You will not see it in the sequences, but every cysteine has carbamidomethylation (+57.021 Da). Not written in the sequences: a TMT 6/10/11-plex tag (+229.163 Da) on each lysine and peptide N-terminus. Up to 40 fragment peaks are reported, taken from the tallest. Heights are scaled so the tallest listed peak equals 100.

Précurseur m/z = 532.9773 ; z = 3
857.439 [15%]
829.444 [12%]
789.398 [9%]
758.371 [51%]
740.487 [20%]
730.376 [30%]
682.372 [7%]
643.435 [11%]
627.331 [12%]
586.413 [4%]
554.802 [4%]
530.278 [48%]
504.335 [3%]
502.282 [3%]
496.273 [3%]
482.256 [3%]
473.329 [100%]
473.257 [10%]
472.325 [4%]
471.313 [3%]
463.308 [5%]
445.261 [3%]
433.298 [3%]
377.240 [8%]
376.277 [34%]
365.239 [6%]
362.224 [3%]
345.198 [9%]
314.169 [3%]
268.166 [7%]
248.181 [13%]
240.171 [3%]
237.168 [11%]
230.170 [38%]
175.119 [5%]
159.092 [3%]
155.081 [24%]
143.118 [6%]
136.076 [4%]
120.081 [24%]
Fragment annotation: 155.081 internal GP; 230.170 whole tag; 237.168 y2^2; 268.166 internal PGL; 345.198 b1; 376.277 y1; 445.261 a2; 473.257 b2; 473.329 y2; 502.282 a3; 530.278 b3; 586.413 y3; 627.331 b4; 643.435 y4; 730.376 a5; 740.487 y5; 758.371 b5; 829.444 a6; 857.439 b6
Putative IDs:
#1 DQGPMVPGLPK [99%]
Calculated monoisotopic mass: 1595.9111 Da
Precursor mass error: -0.6 ppm
From protein: Microtubule-associated protein 6 (Map6, Q63560)
Residues: 657-667
Protein's organism: Rattus norvegicus
Measured neutral mass: 1595.910 Da

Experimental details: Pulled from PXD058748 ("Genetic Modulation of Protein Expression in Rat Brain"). The specimen is from Rattus norvegicus. Sample details: material: whole brain. Protease used: trypsin. Recorded with HCD fragmentation (instrument: Orbitrap Fusion).